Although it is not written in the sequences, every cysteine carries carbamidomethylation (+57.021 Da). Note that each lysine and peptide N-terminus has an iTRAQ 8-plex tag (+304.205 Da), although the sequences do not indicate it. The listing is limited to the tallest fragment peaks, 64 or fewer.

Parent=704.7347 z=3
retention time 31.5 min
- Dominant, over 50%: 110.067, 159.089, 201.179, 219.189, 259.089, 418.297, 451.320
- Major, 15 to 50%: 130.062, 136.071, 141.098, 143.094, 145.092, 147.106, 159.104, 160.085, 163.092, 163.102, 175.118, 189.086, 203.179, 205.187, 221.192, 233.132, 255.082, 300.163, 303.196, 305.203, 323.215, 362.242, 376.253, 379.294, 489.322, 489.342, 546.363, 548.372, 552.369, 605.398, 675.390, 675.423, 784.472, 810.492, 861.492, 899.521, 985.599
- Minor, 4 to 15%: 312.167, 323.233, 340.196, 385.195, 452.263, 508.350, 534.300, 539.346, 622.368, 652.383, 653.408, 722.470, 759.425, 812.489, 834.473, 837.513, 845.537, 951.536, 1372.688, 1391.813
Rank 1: LAWHSAGTFDVATK (99%)
Modified residues: only the fixed ones; Formula: C83[13C]14H150N24[15N]2O26; Mass error: +9.4 ppm; Cleavages seen: 9 of 13; Precursor neutral mass: 2111.182 Da
Fragment matches: y1 451.320, imm W 159.089, b1 418.297, b2 489.342, b3 675.423, y3-18 605.398, y2 552.369, b5 899.521, y3-18^2 303.196, y7-18^2 534.300, b4 812.489, y5 837.513, y4 722.470, b10-18 1372.688

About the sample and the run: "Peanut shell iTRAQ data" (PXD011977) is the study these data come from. Material from Arachis hypogaea was analysed. Recorded for this sample: run type: fraction series; material: shell; extract: high-pH reversed-phase peptide fraction; itraq channels: mixed treatment conditions. For digestion, trypsin was used. Spectrometer: TripleTOF 5600.